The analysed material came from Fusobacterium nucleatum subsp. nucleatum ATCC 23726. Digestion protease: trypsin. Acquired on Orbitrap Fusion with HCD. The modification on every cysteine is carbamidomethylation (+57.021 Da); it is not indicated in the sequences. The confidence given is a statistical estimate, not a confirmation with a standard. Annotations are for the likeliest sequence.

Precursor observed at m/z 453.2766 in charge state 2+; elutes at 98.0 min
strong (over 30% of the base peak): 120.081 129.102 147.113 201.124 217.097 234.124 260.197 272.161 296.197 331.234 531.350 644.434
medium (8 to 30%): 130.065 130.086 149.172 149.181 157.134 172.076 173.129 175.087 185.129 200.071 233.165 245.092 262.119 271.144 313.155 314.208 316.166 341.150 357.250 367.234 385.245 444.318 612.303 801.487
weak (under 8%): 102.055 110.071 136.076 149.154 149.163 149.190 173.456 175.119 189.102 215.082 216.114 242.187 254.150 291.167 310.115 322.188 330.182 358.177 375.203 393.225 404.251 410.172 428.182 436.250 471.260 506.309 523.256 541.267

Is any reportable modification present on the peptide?
The answer is no.

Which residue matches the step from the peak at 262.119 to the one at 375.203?
A gap of 113.084 fits leucine or isoleucine (L/I), residue mass 113.084.

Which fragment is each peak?
y1 +K (147.113); y2 +L (260.197); y3 +A (331.234); y4 +L (444.318); y5 +S (531.350); y6 +L (644.434); b2 +NF (262.119); b3 +L (375.203); y1-18 (129.102); y1-17 (130.086); y2-18 (242.187); y3-17 (314.208); b2-17 (245.092); b3-17 (358.177); a2 (234.124); LA-28 internal (157.134); LS-28 internal (173.129); LA internal (185.129); LS internal (201.124); SLA-18 internal (254.150); SLA internal (272.161); LSLA internal (385.245); Imm-F (120.081)

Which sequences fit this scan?
#1 NFLSLALK (secure, 99%)

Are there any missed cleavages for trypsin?
No.

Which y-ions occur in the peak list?
y1, y2, y3, y4, y5 and y6.